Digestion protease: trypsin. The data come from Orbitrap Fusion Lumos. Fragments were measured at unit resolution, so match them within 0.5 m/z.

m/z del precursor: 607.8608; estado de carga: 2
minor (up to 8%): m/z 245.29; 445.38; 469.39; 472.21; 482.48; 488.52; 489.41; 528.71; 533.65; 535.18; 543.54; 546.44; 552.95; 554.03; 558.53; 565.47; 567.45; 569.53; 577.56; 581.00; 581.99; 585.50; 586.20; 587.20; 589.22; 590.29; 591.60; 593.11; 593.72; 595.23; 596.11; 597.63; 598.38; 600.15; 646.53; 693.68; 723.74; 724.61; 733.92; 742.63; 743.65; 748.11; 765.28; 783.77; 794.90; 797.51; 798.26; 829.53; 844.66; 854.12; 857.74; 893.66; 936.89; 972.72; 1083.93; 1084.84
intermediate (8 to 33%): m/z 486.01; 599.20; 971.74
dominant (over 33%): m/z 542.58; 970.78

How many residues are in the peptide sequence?
Its length is 10 residues.

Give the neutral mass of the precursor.
1213.707 Da [(m/z − 1.00728) × 2].

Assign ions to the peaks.
542.58 [b9²⁺] | 970.78 [b8] | 486.01 [b8²⁺] | 599.20 [prec-H2O²⁺] | 971.74 [b8 13C] | 1083.93 [b9] | 742.63 [b6] | 857.74 [b7] | 245.29 [y2] | 1084.84 [b9 13C] | 577.56 [b5-H2O] | 743.65 [b6 13C]

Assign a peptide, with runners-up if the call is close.
RPEVLFDLLL
Match confidence: very high, 98%
Not ruled out: nothing close